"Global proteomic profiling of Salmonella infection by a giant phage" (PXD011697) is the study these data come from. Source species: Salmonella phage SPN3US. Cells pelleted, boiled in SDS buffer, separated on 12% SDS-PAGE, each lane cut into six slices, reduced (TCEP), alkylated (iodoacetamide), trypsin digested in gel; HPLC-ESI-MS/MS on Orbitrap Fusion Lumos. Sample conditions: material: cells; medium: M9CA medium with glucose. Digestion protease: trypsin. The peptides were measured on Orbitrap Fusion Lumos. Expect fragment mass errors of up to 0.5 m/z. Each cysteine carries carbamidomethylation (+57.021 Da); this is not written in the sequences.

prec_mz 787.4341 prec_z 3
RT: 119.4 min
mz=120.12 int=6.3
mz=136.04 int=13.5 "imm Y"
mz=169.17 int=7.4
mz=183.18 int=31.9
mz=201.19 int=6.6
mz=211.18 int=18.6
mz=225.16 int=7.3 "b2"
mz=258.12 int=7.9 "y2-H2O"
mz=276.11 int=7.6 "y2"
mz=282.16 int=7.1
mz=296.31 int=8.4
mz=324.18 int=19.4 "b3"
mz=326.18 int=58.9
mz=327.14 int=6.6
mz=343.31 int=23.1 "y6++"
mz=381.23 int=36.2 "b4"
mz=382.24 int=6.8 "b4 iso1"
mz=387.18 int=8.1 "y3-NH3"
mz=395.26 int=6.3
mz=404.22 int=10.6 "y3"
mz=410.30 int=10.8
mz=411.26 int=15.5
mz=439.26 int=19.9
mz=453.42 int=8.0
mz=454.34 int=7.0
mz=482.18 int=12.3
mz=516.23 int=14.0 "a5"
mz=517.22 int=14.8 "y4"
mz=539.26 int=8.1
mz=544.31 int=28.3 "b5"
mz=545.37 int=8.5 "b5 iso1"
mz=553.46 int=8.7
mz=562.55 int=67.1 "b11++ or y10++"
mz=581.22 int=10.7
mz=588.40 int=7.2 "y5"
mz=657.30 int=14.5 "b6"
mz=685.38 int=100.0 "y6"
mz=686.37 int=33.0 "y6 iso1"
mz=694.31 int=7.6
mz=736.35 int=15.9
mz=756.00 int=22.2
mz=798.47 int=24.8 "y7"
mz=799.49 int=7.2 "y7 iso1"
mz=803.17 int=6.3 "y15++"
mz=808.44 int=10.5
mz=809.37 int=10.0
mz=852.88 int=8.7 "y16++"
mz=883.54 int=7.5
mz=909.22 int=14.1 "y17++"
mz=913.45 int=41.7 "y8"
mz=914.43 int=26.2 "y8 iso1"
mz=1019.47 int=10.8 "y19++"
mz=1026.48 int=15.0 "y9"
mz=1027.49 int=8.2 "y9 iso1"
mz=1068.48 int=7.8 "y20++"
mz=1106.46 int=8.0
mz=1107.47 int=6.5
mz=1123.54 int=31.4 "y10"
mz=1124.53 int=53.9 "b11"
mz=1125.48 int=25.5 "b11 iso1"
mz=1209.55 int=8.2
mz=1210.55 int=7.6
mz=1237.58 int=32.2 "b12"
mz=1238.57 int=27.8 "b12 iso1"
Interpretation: (pyro)-QLVGYLVSHSGLPLDLPALQEK (very strong)
Modified residues: cyclisation to pyroglutamate on the N-terminus
Monoisotopic mass: 2359.2787 Da
Bonds covered: 16 of 21
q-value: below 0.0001
Residues the ladder does not order: Q1-L2, S8-G11, E21-K22